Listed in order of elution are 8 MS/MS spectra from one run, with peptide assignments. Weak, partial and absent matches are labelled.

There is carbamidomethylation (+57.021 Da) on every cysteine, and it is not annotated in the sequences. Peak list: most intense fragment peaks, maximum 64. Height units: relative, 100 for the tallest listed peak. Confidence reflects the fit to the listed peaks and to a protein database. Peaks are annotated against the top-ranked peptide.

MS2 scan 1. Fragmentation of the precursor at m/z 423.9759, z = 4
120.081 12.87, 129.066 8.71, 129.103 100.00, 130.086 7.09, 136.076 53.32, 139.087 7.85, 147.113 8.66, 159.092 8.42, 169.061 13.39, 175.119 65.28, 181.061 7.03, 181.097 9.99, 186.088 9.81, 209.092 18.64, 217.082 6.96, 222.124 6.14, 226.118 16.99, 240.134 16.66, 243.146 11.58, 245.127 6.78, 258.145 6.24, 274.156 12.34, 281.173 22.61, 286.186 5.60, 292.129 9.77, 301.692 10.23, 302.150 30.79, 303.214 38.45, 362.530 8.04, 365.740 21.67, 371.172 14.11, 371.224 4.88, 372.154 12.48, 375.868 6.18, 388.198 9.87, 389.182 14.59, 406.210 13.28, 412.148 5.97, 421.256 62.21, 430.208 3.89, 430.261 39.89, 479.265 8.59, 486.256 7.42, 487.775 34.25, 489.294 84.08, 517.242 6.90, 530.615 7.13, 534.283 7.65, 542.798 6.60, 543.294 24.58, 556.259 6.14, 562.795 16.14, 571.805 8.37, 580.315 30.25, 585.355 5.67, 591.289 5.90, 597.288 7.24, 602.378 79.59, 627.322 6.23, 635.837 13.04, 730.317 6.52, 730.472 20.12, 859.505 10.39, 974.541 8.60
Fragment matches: 136.076 imm(Y), 159.092 imm(W), 175.119 y1, 186.088 internal QG, 226.118 b2-NH3, 240.134 internal EK-H2O, 243.146 b2, 258.145 internal EK, 286.186 y2-NH3, 292.129 internal YQ, 301.692 y4(2+), 303.214 y2, 365.740 y5(2+), 388.198 b3-H2O, 389.182 b3-NH3, 406.210 b3, 421.256 y6-H2O(2+), 430.261 y6(2+), 479.265 y7-NH3(2+), 486.256 internal DEKL, 487.775 y7(2+), 489.294 y3, 517.242 b4-NH3, 542.798 y8-H2O(2+), 543.294 y8-NH3(2+), 571.805 y9-NH3(2+), 580.315 y9(2+), 585.355 y4-NH3, 591.289 b5, 602.378 y4, 635.837 y10-NH3(2+), 730.472 y5, 974.541 y7
Plausible peptides:
1) NKYQGQDEKLWKR (prob. 0.98)
Error: +0.1 ppm; Bonds covered: 11 of 12

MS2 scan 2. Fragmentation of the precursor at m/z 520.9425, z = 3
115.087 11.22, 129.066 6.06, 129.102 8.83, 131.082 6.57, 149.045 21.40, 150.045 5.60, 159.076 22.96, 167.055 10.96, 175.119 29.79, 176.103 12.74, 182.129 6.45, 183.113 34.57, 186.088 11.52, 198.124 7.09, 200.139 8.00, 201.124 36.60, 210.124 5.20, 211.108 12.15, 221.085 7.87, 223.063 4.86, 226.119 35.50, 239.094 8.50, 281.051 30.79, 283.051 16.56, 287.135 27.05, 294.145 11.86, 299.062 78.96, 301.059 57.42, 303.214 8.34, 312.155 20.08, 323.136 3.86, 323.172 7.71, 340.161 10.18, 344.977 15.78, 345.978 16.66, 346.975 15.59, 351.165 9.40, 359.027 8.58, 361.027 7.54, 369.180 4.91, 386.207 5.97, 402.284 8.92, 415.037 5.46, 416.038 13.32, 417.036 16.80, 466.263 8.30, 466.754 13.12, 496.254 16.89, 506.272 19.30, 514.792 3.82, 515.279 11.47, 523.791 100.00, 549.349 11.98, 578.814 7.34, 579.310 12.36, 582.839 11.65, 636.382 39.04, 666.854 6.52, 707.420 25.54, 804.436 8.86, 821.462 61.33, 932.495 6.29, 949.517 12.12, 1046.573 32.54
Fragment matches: 131.082 internal TG-CO, 159.076 internal TG, 175.119 y1, 183.113 internal VT-H2O, 186.088 internal GQ, 198.124 internal QP-CO, 200.139 a2, 201.124 internal VT, 210.124 b2-H2O, 211.108 b2-NH3, 226.119 internal QP, 287.135 internal TGQ, 303.214 y2, 312.155 b3-NH3, 340.161 internal PQN, 369.180 b4-NH3, 386.207 b4, 402.284 y3, 466.263 y8-H2O(2+), 466.754 y8-NH3(2+), 496.254 b5-H2O, 515.279 y9-NH3(2+), 523.791 y9(2+), 549.349 y4, 578.814 y10-H2O(2+), 579.310 y10-NH3(2+), 636.382 y5, 666.854 y12(2+), 707.420 y6, 804.436 y7-NH3, 821.462 y7, 932.495 y8-NH3, 949.517 y8, 1046.573 y9
Plausible peptides:
1) QVTGQPQNASFVKR via the M+1 peak (prob. 0.55)
2) Q[Deamidated]VTGQPQNASFVKR (prob. 0.20)
3) QVTGQ[Deamidated]PQNASFVKR (prob. 0.15)

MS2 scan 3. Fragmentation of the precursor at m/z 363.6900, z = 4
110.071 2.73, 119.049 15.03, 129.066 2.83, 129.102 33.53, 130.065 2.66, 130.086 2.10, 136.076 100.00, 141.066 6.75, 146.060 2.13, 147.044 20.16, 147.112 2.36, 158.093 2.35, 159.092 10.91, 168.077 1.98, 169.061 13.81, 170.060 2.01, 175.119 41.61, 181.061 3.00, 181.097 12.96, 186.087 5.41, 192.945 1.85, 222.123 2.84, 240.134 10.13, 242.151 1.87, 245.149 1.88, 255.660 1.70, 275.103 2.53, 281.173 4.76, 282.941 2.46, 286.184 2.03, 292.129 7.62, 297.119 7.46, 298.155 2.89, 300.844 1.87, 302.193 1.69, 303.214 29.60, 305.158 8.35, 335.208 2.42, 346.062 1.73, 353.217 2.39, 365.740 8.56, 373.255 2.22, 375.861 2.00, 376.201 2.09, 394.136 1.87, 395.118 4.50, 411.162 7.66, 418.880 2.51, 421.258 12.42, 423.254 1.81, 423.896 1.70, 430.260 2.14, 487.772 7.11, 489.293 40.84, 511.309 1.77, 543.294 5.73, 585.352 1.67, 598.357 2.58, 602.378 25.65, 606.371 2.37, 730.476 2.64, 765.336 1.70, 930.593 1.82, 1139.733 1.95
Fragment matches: 136.076 imm(Y), 158.093 y1-NH3, 159.092 imm(W), 175.119 y1, 186.087 internal QG, 245.149 y3(2+), 275.103 b2-NH3, 286.184 y2-NH3, 292.129 b2, 303.214 y2, 365.740 y5(2+), 421.258 y6-H2O(2+), 430.260 y6(2+), 487.772 y7(2+), 489.293 y3, 543.294 y8-NH3(2+), 585.352 y4-NH3, 602.378 y4, 730.476 y5
Plausible peptides:
1) YQGQDEKLWKR via the M+1 peak (prob. 0.85)
Bonds covered: 8 of 10

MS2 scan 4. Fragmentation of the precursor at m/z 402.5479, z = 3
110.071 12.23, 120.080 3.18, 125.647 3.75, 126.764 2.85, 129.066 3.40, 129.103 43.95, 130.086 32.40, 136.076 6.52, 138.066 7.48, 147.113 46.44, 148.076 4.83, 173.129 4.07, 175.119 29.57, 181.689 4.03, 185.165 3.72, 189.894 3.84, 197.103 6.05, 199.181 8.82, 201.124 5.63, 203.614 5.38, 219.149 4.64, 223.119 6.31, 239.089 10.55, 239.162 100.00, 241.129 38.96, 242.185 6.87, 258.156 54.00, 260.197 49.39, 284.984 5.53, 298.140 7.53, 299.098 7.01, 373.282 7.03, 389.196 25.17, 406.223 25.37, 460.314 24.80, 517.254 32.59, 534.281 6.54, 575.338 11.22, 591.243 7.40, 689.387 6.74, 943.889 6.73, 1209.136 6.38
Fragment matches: 129.103 y1-H2O, 130.086 y1-NH3, 147.113 y1, 173.129 internal SI-CO, 201.124 internal SI, 241.129 b2-NH3, 242.185 y2-H2O, 258.156 b2, 260.197 y2, 373.282 y3, 389.196 b3, 460.314 y4, 517.254 b4, 575.338 y5, 689.387 y6
Plausible peptides:
1) TRMQNDSILK (prob. 0.99)
Error: -1.3 ppm; Bonds covered: 8 of 9

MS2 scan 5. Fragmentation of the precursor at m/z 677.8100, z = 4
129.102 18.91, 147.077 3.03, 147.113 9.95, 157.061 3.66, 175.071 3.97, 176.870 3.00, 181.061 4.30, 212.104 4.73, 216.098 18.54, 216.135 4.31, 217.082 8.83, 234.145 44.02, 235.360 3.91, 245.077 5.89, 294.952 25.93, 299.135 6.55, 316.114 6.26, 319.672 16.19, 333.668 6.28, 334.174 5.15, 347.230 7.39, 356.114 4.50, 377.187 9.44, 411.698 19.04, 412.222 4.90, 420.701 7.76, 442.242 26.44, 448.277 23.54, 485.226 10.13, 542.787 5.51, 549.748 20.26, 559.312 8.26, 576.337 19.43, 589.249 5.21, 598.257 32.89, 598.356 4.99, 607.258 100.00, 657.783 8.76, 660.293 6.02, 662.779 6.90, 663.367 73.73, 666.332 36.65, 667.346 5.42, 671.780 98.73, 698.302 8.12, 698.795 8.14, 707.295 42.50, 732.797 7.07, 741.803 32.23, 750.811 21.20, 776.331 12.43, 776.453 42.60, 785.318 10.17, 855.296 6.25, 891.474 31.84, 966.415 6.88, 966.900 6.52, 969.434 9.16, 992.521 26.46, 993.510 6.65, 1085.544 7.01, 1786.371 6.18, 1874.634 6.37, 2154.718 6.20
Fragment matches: 129.102 y1-H2O, 147.077 internal SS-CO, 147.113 y1, 157.061 internal SS-H2O, 175.071 internal SS, 216.098 internal SQ, 216.135 y2-H2O, 217.082 internal SE, 234.145 y2, 245.077 internal ED, 316.114 internal DEA, 333.668 b6(2+), 347.230 y3, 377.187 b7(2+), 411.698 b8-H2O(2+), 420.701 b8(2+), 442.242 b4, 448.277 y4, 485.226 b9(2+), 549.748 b10(2+), 559.312 y5-NH3, 576.337 y5, 598.257 b11-H2O(2+), 607.258 b11(2+), 662.779 b12-H2O(2+), 663.367 y6, 666.332 b6, 671.780 b12(2+), 698.302 b13-H2O(2+), 698.795 b13-NH3(2+), 707.295 b13(2+), 741.803 b14-H2O(2+), 750.811 b14(2+), 776.453 y7, 785.318 b15-H2O(2+), 891.474 y8, 966.900 b18(2+), 969.434 b9, 992.521 y9
Plausible peptides:
1) GLRDSHSSEEDEASSQ[Deamidated]TDLSQTISK (prob. 0.60)
2) GLRDSHSSEEDEASSQTDLSQTISK via the M+1 peak (prob. 0.40)

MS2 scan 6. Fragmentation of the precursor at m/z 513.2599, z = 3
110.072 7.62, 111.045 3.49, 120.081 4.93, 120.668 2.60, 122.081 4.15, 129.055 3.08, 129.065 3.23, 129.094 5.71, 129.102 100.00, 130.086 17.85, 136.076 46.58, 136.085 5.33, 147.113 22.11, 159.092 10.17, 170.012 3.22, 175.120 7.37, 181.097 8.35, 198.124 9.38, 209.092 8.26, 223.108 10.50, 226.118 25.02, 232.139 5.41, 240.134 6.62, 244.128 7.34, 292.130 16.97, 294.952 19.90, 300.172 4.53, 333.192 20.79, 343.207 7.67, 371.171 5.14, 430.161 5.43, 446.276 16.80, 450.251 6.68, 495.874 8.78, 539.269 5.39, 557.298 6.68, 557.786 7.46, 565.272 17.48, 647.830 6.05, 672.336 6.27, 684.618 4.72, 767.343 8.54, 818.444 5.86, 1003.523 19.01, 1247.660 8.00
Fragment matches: 129.102 y1-H2O, 130.086 y1-NH3, 136.076 imm(Y), 147.113 y1, 159.092 imm(W), 226.118 b2-H2O, 244.128 b2, 292.130 internal YQ, 300.172 internal LW, 333.192 y2, 343.207 y5-H2O(2+), 446.276 y3, 557.786 y9-NH3(2+), 647.830 y10(2+), 818.444 y6, 1003.523 y8
Plausible peptides:
1) N[Deamidated]KYQGQDEKLWK (prob. 0.95)
Error: +0.4 ppm; Bonds covered: 6 of 11

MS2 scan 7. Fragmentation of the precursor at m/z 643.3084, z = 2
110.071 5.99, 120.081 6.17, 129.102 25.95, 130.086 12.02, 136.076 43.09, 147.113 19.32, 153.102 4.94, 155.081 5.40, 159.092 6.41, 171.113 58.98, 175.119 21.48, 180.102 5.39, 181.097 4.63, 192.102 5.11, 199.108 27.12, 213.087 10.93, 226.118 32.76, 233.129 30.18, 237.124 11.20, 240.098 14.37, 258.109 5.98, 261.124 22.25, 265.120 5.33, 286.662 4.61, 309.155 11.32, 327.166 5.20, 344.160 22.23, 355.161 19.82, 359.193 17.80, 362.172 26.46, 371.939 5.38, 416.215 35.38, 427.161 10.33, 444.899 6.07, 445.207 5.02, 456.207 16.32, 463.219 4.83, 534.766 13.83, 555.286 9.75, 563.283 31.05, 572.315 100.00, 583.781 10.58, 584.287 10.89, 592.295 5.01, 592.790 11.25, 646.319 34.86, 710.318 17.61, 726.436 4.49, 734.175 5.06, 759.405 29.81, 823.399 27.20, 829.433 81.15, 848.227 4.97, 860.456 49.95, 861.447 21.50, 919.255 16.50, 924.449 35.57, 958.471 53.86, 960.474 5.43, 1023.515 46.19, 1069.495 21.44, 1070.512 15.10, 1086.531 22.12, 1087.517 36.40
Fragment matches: 159.092 imm(W), 171.113 a2, 175.119 y1, 181.097 b2-H2O, 199.108 b2, 286.662 y5(2+), 309.155 b3-H2O, 327.166 b3, 355.161 internal PQE, 456.207 b4, 534.766 y9-H2O(2+), 555.286 y5-NH3, 572.315 y5, 583.781 y10-NH3(2+), 584.287 y10-NH3(2+) iso1, 592.295 y10(2+), 829.433 y7, 958.471 y8, 1069.495 y9-NH3, 1086.531 y9
Plausible peptides:
1) TPQEWAPQTAR via the M+1 peak (prob. 0.85)
Bonds covered: 6 of 10
Probable co-eluting peptide: TPYTIM[Oxidation]FGPDK (2+, m/z 643.31): 147.113 y1, 359.193 y3, 362.172 b3, 416.215 y4, 463.219 b4, 563.283 y5, 710.318 y6, 823.399 y7, 924.449 y8, 1087.517 y9

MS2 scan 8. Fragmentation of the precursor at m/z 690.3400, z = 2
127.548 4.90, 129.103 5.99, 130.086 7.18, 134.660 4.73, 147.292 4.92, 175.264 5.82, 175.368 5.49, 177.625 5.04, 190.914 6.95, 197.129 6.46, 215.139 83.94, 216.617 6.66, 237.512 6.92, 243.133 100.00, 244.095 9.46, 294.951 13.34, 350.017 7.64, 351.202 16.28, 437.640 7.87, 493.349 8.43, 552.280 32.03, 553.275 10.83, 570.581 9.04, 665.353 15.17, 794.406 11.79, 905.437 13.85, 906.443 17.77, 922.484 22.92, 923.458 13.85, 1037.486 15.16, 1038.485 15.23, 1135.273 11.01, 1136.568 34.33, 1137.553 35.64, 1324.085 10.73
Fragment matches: 129.103 y1-H2O, 130.086 y1-NH3, 215.139 a2, 243.133 b2, 351.202 y3, 552.280 y5, 665.353 y6, 794.406 y7, 905.437 y8-H2O, 923.458 y8, 1038.485 y9, 1137.553 y10
Plausible peptides:
1) LEVDQ[Deamidated]ELSNGFK (prob. 0.95)
Error: +2.8 ppm; Bonds covered: 7 of 11

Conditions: The material is from Homo sapiens. Proteolysis was carried out with trypsin. Peptides were fragmented with HCD.